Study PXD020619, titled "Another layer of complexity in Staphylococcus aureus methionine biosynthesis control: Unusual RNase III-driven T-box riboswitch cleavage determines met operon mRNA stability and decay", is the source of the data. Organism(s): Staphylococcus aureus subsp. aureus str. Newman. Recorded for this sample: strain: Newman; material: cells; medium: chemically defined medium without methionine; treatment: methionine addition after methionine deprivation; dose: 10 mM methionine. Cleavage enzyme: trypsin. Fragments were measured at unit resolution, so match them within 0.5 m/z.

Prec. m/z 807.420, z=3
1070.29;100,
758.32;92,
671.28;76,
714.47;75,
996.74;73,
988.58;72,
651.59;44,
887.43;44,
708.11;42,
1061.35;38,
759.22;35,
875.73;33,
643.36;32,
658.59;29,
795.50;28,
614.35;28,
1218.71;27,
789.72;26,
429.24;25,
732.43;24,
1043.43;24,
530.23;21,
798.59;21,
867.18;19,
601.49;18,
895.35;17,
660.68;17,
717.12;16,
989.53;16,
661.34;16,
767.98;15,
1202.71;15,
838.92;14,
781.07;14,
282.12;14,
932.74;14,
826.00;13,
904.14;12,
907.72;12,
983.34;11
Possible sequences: {"VLDNGQHLELVTITESGGQFPR[+10.0083]": "confident, 99%"}
Monoisotopic mass: 2419.2371 Da | Cleavages seen: 11 of 21 | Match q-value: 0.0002 | Source protein: Uncharacterized protein SAV1921 (SAV1921, Q99SW6) | Protein positions: 270-291 | Species: Staphylococcus aureus | Precursor neutral mass: 2419.238 Da
Ions assigned:
mz,ion
1070.29,b20(2+)
758.32,y7
671.28,y6
996.74,b19(2+)
988.58,y9
651.59,y12(2+)
887.43,y8
708.11,y13(2+)
759.22,y7+i
875.73,b16(2+)
614.35,y5
1218.71,b11
429.24,y3
660.68,b12(2+) or y18(3+)
717.12,b13(2+)
989.53,y9+i
1202.71,y11
282.12,y2
932.74,b18(2+)
904.14,b17(2+)